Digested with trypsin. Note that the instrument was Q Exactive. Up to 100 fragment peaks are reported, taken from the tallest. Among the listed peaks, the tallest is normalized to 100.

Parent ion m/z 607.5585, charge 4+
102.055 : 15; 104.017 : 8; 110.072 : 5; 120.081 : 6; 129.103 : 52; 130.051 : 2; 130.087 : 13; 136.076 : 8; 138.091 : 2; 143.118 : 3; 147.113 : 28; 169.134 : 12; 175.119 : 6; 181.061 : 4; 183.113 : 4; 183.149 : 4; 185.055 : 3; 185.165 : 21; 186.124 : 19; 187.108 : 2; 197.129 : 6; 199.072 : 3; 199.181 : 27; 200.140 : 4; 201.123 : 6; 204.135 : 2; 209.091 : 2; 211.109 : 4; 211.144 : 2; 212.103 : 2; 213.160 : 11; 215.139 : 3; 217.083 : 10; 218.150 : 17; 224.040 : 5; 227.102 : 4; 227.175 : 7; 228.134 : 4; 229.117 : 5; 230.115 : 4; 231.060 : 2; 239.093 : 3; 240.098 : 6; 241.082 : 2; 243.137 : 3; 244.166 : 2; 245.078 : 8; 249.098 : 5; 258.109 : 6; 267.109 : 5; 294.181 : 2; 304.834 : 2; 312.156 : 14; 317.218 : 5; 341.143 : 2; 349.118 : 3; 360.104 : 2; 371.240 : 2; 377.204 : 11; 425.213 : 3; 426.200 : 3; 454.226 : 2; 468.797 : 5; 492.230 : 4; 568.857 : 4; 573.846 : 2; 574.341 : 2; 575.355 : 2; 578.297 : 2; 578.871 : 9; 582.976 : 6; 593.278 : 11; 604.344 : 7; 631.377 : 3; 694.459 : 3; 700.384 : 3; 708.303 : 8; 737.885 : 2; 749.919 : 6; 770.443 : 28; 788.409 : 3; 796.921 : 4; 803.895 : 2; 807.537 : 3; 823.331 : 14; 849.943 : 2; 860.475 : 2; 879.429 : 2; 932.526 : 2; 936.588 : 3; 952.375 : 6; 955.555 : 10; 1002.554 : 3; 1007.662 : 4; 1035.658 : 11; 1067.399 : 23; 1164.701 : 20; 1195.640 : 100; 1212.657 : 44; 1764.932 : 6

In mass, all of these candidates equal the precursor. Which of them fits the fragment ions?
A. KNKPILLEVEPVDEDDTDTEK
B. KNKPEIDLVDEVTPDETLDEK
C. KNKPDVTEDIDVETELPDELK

Pick A, KNKPILLEVEPVDEDDTDTEK. In terms of matched b and y ions, the counts are 17 for A, 3 for B and 5 for C.

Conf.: 99%
Peak annotations:
147.113	y1
377.204	y3
492.230	y4
593.278	y5
708.303	y6
823.331	y7
952.375	y8
1067.399	y9
371.240	b3
186.124	b3++
694.459	b6
807.537	b7
936.588	b8
468.797	b8++
1035.658	b9
1164.701	b10
631.377	b11++
129.103	y1-H2O
130.087	y1-NH3
573.846	b10-H2O++
574.341	b10-NH3++
1007.662	a9
312.156	PVD internal
360.104	DED internal
102.055	Imm-E